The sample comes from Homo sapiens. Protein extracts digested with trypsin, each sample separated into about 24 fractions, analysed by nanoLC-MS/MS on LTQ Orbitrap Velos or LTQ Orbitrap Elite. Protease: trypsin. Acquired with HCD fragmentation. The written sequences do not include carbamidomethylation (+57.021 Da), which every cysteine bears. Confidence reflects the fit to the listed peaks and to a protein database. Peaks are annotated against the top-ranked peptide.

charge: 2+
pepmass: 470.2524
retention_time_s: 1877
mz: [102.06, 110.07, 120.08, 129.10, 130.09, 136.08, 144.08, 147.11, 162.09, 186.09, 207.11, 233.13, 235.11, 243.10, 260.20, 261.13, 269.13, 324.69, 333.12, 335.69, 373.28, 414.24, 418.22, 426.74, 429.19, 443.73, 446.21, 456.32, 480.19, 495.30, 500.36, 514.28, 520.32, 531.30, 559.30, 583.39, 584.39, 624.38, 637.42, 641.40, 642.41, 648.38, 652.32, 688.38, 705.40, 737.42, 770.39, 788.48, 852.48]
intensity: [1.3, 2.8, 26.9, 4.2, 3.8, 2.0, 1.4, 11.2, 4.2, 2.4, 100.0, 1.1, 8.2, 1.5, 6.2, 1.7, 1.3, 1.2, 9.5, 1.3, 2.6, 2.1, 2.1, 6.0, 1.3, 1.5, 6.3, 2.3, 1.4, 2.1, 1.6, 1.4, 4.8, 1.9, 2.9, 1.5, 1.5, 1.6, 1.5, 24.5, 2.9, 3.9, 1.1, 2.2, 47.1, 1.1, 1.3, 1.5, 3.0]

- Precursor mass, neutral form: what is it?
  938.490 Da; that is (m/z − 1.00728) times 2.

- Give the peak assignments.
  y1 147.11, y2 260.20, y3 373.28, y4 520.32, y5 648.38, y5 2+ 324.69, y6 705.40, y7 2+ 426.74, b2 235.11, y1-H2O 129.10, y1-NH3 130.09, y4-CH4SO 456.32, y6-CH4SO 641.40, a2 207.11, int. GQ 186.09, int. M[+15.9949]L-CO 233.13, int. M[+15.9949]L 261.13, int. GQM[+15.9949] 333.12, int. GQM[+15.9949]L 446.21, int. FGQM[+15.9949] 480.19, imm. F 120.08

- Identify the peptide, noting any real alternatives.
  SFGQM[+15.9949]LLK - high

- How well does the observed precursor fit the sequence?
  The error is +0.8 ppm relative to the theoretical m/z of 470.2520.

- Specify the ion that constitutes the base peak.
  The m/z 207.11 peak is a2, meaning the first 2 residues (SF), charge 1+, minus CO.

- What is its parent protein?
  Centromere/kinetochore protein zw10 homolog (ZW10, O43264), residues 243 to 250.

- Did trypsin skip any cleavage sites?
  Missed cleavages: none.